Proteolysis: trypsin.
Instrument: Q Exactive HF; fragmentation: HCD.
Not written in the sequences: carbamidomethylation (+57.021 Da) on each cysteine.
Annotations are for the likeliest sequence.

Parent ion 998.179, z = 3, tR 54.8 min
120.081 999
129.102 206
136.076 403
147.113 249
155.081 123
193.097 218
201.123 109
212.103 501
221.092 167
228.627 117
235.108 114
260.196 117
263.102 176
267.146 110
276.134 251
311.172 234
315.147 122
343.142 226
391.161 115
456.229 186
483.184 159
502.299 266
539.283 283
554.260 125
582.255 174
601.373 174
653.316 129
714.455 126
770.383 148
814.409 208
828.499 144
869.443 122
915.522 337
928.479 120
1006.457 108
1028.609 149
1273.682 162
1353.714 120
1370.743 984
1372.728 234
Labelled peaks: 147.113 y1+; 260.196 y2+; 502.299 y4+; 601.373 y5+; 714.455 y6+; 828.499 y7+; 915.522 y8+; 1028.609 y9+; 1273.682 y12+; 1370.743 y13+; 221.092 b2+; 483.184 b4+; 582.255 b5+; 1006.457 b9+; 129.102 y1-H2O+; 1353.714 y13-NH3+; 928.479 y17-H2O++; 193.097 a2+; 554.260 a5+; 155.081 internal-PG; 201.123 internal-LS; 212.103 internal-NP; 235.108 internal-FD-CO; 263.102 internal-FD; 276.134 internal-FQ; 311.172 internal-VNP; 343.142 internal-PGGM; 391.161 internal-DFQ; 456.229 internal-PGGML; 539.283 internal-PNVLD; 120.081 F immonium; 136.076 Y immonium
Proposed peptides:
  GYFDVNPNVLDFQIPGGMLSNLVNQLK | secure
Share of listed intensity explained: 87%
Cleavages seen: 14 of 26
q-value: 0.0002
Residues whose order the peaks leave open: G1-Y2, F3-D4, N6-V9, L10-I14, G16-M18, N24-Q25